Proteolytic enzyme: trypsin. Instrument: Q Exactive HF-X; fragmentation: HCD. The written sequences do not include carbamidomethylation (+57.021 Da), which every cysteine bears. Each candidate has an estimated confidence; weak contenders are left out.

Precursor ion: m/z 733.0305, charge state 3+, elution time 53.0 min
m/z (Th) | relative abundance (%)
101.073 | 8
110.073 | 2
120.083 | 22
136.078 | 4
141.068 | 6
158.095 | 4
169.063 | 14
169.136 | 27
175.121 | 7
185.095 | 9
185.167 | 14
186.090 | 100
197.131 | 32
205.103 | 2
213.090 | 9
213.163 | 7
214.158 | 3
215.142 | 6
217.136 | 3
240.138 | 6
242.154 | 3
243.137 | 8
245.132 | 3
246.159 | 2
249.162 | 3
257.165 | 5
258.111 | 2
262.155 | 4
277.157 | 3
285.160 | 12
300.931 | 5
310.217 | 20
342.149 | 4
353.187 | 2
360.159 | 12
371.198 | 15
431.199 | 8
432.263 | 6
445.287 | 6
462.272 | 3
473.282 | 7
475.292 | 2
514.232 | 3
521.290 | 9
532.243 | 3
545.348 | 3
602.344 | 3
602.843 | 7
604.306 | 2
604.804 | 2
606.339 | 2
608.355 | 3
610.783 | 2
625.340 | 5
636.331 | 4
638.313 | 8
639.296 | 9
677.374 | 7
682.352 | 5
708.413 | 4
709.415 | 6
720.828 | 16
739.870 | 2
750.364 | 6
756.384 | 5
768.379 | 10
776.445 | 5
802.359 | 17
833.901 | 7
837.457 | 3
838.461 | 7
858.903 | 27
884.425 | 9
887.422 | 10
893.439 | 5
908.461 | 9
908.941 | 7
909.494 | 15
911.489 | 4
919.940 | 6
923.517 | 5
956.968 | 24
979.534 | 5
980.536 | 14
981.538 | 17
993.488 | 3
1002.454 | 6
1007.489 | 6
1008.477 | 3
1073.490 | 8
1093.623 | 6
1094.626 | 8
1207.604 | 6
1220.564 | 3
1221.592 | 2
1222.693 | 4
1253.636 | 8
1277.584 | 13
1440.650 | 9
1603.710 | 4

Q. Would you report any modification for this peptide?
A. No, there is none to report.

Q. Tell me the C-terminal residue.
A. Arginine, i.e. R.

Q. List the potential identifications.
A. ANVPVLYYGFADHNDFQAR (prob. 99%)

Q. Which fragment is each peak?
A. 101.07 [imm(Q)], 110.07 [imm(H)], 120.08 [imm(F)], 136.08 [imm(Y)], 158.10 [a2], 169.06 [b2-NH3], 169.14 [internal VP-CO], 175.12 [y1], 185.17 [internal VL-CO], 186.09 [b2], 197.13 [internal VP], 213.16 [internal VL], 246.16 [y2], 249.16 [internal LY-CO], 257.17 [a3], 277.16 [internal LY], 285.16 [b3], 310.22 [internal PVL], 473.28 [internal PVLY], 521.29 [y4], 610.78 [y10++], 638.31 [y16+++], 639.30 [y11++], 720.83 [y12++], 750.36 [y6], 802.36 [y13++], 858.90 [y14++], 887.42 [y7], 956.97 [y16++], 1002.45 [y8], 1073.49 [y9], 1220.56 [y10], 1277.58 [y11], 1440.65 [y12], 1603.71 [y13]
Looks chimeric with: LEQLAAEYLGISR/2 at m/z 731.91, with 243.14 [b2], 262.16 [y2], 371.20 [b3], 432.26 [y4], 545.35 [y5], 708.41 [y6], 837.46 [y7], 979.53 [y9]